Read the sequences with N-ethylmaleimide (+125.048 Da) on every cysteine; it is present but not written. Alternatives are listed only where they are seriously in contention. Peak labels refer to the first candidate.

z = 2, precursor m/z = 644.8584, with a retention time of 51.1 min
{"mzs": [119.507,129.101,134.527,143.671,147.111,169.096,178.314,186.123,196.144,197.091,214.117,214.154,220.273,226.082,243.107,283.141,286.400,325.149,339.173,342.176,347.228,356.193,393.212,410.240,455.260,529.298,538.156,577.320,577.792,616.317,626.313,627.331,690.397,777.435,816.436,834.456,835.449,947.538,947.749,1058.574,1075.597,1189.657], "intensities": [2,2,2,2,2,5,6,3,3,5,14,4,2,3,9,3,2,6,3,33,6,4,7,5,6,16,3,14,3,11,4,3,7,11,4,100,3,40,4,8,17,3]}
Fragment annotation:
  147.11 y1 +K
  347.23 y3 +SI
  577.32 y5 +TE
  690.40 y6 +I
  777.44 y7 +S
  834.46 y8 +G
  947.54 y9 +I
  1075.60 y10 +Q
  214.12 b2 +VN
  342.18 b3 +Q
  455.26 b4 +I
  129.10 y1-H2O
  816.44 y8-H2O
  1058.57 y10-NH3
  529.30 y10-H2O++
  197.09 b2-NH3
  325.15 b3-NH3
  186.12 a2
  243.11 int. NQ
  356.19 int. NQI
Candidate: VNQIGSITESIK
Conf.: 99%
Formula: C55H97N15O20; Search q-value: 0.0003

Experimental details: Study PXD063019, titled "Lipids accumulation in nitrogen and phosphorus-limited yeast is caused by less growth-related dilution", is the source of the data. The study covers Yarrowia lipolytica and Rhodotorula toruloides. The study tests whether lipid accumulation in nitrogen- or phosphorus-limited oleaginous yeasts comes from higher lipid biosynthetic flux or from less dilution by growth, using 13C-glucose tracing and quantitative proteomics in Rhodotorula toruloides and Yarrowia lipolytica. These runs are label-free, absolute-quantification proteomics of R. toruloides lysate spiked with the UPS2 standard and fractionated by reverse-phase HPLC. Recorded for this sample: strain: IFO0880; material: cells; method: label-free data-dependent acquisition, Orbitrap Fusion Lumos. Digestion of the proteins employed trypsin. The fragmentation method was HCD.